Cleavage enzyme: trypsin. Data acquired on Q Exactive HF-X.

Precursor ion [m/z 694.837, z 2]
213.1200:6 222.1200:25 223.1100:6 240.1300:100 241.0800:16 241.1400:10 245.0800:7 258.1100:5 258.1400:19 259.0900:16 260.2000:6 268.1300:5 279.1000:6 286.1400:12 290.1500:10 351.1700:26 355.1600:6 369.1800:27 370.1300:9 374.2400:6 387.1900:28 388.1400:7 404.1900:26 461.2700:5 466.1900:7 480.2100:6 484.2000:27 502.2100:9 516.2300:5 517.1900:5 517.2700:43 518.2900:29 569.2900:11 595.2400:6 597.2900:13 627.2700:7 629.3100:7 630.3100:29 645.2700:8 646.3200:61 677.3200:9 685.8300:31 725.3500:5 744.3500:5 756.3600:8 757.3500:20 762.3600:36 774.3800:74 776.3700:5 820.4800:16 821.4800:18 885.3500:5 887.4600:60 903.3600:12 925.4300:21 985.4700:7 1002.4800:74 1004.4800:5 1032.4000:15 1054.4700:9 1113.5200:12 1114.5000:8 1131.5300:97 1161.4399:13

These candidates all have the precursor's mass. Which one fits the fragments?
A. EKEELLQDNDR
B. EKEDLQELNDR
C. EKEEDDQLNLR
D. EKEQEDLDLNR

Answer: B
For the b and y ions, the match counts are 10 for A, 13 for B, 6 for C and 6 for D.

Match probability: 99%
Matched peaks: b2-H2O 240.13, int. QE 258.11, b2 258.14, y2 290.15, b3-H2O 369.18, b3 387.19, y3 404.19, b4-H2O 484.20, b4 502.21, y4 517.27, b5-H2O 597.29, y10^2+ 630.31, y5 646.32, precursor-H2O^2+ 685.83, b6-H2O 725.35, y6-H2O 756.36, y6-NH3 757.35, y6 774.38, y7 887.46, b8 985.47, y8 1002.48, y9-H2O 1113.52, y9-NH3 1114.50, y9 1131.53